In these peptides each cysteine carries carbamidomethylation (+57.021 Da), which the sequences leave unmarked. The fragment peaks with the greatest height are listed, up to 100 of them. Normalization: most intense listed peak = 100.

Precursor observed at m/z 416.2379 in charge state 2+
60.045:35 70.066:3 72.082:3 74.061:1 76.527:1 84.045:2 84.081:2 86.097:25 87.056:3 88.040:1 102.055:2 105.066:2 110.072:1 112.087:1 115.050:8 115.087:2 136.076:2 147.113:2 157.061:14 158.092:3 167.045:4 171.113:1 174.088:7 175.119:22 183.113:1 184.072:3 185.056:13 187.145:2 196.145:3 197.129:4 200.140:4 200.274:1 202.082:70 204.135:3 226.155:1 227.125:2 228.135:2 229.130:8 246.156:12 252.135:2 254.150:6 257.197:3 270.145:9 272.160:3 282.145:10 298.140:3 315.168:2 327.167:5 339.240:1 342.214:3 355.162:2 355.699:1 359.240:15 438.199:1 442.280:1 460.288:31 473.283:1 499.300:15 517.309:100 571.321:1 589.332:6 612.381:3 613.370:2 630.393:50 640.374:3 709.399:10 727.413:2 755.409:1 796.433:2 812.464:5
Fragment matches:
y1+: 175.119
y2+: 246.156
y3+: 359.240
y4+: 460.288
y5+: 517.309
y6+: 630.393
b2+: 202.082
b3+: 315.168
y1-NH3+: 158.092
y2-NH3+: 229.130
y3-NH3+: 342.214
y4-H2O+: 442.280
y5-H2O+: 499.300
y6-H2O+: 612.381
y6-NH3+: 613.370
y7-NH3+: 727.413
b2-H2O+: 184.072
b2-NH3+: 185.056
b3-NH3+: 298.140
b4-NH3+: 355.162
a1+: 60.045
a2+: 174.088
internal LG: 171.113
internal NL-CO: 200.140
internal NL: 228.135
internal LGT-H2O: 254.150
internal LGT: 272.160
Imm-T: 74.061
Imm-L/I: 86.097
Imm-N: 87.056
Imm-R-NH3: 112.087
Candidate sequences:
1. SNLGTIAR [99%]
Modified residues: none
Elemental formula: C34H62N12O12
Calculated mass: 830.4610 Da
Error: +0.3 ppm
Intensity explained: 78%
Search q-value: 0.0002
Observed mass: 830.461 Da
Order not fixed by the main ion series: S1-N2

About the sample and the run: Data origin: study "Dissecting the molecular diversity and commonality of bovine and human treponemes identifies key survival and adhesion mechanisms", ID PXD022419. Conditions of this sample: organism: Treponema phagedenis; material: cell pellet. The proteins underwent trypsin digestion. The instrument was Q Exactive.